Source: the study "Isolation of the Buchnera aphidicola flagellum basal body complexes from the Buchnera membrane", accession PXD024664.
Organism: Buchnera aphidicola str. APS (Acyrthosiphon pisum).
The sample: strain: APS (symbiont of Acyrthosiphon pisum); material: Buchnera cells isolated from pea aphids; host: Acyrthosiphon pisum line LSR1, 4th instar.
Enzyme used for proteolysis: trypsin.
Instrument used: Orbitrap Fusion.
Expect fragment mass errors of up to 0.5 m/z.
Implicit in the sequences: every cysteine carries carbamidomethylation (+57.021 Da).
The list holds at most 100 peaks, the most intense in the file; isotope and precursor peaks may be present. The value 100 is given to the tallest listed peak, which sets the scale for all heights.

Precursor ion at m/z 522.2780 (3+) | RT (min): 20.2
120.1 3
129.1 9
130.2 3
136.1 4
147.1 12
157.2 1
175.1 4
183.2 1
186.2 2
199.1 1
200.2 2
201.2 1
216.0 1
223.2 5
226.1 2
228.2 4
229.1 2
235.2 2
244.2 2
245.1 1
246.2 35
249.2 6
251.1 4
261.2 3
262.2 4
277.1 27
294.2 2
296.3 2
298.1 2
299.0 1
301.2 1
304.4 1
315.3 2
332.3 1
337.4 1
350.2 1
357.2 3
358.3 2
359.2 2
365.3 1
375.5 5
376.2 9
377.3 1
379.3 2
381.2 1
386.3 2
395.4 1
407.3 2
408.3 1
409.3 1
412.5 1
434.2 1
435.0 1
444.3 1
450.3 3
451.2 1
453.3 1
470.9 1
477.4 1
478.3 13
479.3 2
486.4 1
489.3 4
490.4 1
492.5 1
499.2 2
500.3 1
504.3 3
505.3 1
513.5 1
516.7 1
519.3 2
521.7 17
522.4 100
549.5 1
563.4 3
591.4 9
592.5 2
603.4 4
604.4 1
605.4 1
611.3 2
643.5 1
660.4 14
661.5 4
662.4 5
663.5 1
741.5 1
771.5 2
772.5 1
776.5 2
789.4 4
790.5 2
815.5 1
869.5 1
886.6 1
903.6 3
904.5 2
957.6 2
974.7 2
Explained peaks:
| m/z | ion |
|---|---|
| 175.1 | y1 +R |
| 262.2 | y2 +S |
| 376.2 | y3 +N |
| 489.3 | y4 +I |
| 603.4 | y5 +N |
| 660.4 | y6 +G |
| 789.4 | y7 +E |
| 903.6 | y8 +N |
| 251.1 | b2 +HI |
| 350.2 | b3 +V |
| 407.3 | b4 +G |
| 478.3 | b5 +A |
| 591.4 | b6 +I |
| 662.4 | b7 +A |
| 776.5 | b8 +N |
| 244.2 | y2-H2O |
| 223.2 | a2 |
| 377.3 | y3 M+1 |
| 479.3 | b5 M+1 |
| 490.4 | y4 M+1 |
| 592.5 | b6 M+1 |
| 604.4 | y5 M+1 |
| 661.5 | y6 M+1 |
| 663.5 | b7 M+1 |
| 790.5 | y7 M+1 |
| 904.5 | y8 M+1 |
Top hit: HIVGAIANEGNINSR
Reliability: firm
PTMs: none
Molecular formula: C65H109N23O22
Monoisotopic mass: 1563.8118 Da
Bond coverage: 13 of 14
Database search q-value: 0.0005
Protein match: ATP-dependent RNA helicase DeaD (deaD, P57453)
Precursor neutral mass: 1563.812 Da
Residues the ladder does not order: H1-I2